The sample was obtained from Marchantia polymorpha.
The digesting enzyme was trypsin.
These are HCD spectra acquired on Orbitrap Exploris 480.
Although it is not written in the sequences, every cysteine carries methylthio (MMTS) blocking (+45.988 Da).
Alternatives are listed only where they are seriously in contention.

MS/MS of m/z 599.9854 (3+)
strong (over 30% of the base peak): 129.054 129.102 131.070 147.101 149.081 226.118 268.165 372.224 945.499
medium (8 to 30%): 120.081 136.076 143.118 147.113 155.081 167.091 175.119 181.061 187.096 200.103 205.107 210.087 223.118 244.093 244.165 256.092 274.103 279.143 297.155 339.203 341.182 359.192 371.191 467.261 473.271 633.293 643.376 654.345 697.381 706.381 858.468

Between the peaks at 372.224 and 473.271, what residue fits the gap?
The two peaks differ by 101.047; this matches threonine (T), residue mass 101.048.

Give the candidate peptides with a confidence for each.
ESGLPGLAQSGGTGLTPQK (90%)

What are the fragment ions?
372.224 -> y_3; 945.499 -> y_10; 268.165 -> int. GLP; 129.102 -> y_1-H2O; 858.468 -> y_9; 473.271 -> y_4; 643.376 -> y_6; 274.103 -> b_3; 339.203 -> int. PGLA; 147.113 -> y_1; 256.092 -> b_3-H2O; 467.261 -> int. PGLAQ; 654.345 -> b_7; 706.381 -> y_15^2+; 697.381 -> y_15-H2O^2+